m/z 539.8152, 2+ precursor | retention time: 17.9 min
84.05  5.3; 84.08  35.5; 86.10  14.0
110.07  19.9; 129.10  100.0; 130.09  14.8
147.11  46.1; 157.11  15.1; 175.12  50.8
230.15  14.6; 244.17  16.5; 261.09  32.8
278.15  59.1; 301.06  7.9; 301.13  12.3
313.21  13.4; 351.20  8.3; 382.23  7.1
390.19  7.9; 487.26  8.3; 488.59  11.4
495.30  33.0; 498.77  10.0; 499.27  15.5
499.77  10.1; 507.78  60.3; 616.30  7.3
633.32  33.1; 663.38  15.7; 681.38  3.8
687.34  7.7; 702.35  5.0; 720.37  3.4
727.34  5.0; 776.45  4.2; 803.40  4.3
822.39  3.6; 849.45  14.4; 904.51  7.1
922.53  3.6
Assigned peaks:
175.12,y1 +R
681.38,y5
922.53,y7 +LQ
776.45,b6
904.51,b7 +Q
157.11,y1-H2O
84.05,Imm-Q-NH3
86.10,Imm-L/I
110.07,Imm-H
Best hit: RLQQHLQR, 0.90
Mods: none; Error: +0.3 ppm; Intensity explained: 17%; Bond coverage: 4 of 7; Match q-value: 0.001; Protein: Inhibitor of growth protein 2 (Ing2, Q9ESK4); Measured neutral mass: 1077.616 Da

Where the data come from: Origin (species): Mus musculus. Sample conditions: material: nuclear extract; extract: GFP-trap immunoprecipitate. Protein cleavage by trypsin. Recorded with HCD fragmentation (instrument: Q Exactive HF-X).